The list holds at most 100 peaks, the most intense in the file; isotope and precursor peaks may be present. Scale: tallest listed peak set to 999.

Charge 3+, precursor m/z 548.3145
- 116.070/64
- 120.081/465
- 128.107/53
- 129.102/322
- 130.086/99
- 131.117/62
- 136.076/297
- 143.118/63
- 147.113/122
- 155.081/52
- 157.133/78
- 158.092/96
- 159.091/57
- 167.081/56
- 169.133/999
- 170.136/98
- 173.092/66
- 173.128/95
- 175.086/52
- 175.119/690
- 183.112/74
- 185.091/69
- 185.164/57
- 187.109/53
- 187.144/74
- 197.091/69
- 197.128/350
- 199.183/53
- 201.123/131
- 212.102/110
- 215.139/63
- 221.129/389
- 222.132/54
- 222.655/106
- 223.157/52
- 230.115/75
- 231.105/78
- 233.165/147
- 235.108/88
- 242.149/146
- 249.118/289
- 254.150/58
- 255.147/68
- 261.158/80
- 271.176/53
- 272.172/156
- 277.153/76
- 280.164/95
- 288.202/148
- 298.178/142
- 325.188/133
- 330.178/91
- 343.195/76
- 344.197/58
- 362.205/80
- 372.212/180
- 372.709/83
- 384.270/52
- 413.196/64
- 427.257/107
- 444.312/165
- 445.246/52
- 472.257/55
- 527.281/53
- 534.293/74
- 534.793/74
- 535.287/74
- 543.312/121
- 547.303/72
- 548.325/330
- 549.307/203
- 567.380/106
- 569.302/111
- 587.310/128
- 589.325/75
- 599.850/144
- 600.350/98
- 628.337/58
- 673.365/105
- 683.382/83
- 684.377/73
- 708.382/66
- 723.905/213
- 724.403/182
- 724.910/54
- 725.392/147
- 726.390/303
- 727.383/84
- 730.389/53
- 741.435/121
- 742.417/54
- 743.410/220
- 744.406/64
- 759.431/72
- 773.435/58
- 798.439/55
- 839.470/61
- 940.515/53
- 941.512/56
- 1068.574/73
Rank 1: PVTFIQTLPSDLRR (99%)
Modified residues: none
Calculated monoisotopic mass: 1641.9202 Da
Share of listed intensity explained: 57%
Bond coverage: 9 of 13
Source protein: E3 ubiquitin-protein ligase HUWE1 (Huwe1, Q7TMY8)
Location: 3058-3071
Neutral mass: 1641.922 Da
Residues the ladder does not order: Q6-L8, P9-S10, L12-R13
What each peak is: immonium F (120.081), y1-NH3 (158.092), internal PS-H2O (167.081), a2 (169.133), a2 13C (170.136), internal VT-CO (173.128), y1 (175.119), internal VT-H2O (183.112), internal PS (185.091), internal TL-CO (187.144), b2 (197.128), internal VT (201.123), internal QT-H2O (212.102), internal TL (215.139), y3++ (222.655), y3++ 13C (223.157), internal QT (230.115), internal FI-CO (233.165), internal IQ (242.149), internal FI (261.158), y4++ (280.164), b3 (298.178), internal IQT-H2O (325.188), internal IQT (343.195), internal TFI-H2O (344.197), internal TFI (362.205), y6++ (372.212), y3 (444.312), b4 (445.246), y9-H2O++ (534.293), y9-NH3++ (534.793), y9++ (543.312), internal PSDLR (569.302), y10++ (599.850), y10++ 13C (600.350), y12++ (723.905), y12++ 13C (724.403), y12++ 13C2 (724.910), y6-H2O (725.392), y6-NH3 (726.390), y6 (743.410), y6 13C (744.406), y13++ (773.435), y7-NH3 (839.470), y8-NH3 (940.515), y8-NH3 13C (941.512), y9-NH3 (1068.574)

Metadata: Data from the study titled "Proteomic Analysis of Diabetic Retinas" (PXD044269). Taxon: Mus musculus. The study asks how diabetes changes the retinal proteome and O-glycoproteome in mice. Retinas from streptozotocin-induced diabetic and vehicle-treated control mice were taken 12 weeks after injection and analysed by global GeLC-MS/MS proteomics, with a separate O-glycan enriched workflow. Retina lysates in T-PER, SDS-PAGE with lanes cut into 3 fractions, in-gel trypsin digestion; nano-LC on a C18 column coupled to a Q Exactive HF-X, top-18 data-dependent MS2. Sample details: strain: C57BL/6J; material: retina; extract: global proteome (no glycan enrichment). Proteolysis: trypsin. Ion dissociation was performed by HCD.